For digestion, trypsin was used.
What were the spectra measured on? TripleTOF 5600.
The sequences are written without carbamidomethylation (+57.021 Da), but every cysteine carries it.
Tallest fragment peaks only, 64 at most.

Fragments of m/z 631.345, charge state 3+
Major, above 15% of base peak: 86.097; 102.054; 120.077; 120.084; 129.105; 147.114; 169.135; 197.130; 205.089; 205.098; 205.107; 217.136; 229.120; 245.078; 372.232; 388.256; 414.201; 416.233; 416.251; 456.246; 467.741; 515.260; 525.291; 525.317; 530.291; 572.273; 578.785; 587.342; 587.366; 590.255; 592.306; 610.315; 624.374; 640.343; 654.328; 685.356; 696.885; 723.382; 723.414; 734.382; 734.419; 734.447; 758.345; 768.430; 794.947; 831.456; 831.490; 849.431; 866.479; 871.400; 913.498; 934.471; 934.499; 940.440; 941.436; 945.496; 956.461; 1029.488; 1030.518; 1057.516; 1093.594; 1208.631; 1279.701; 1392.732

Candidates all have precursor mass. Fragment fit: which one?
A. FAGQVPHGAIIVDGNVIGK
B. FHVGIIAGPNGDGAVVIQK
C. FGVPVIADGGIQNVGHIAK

Final answer: C, FGVPVIADGGIQNVGHIAK. Matched fragment ions of the b and y series: 2 for A, 2 for B and 12 for C.

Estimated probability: 99%
Peak identities: [(147.114, "y_1"), (525.317, "y_5"), (624.374, "y_6"), (866.479, "y_8"), (1093.594, "y_11"), (1208.631, "y_12"), (1279.701, "y_13"), (640.343, "y_13++"), (1392.732, "y_14"), (696.885, "y_14++"), (794.947, "y_16++"), (205.098, "b_2"), (86.097, "imm. L/I")]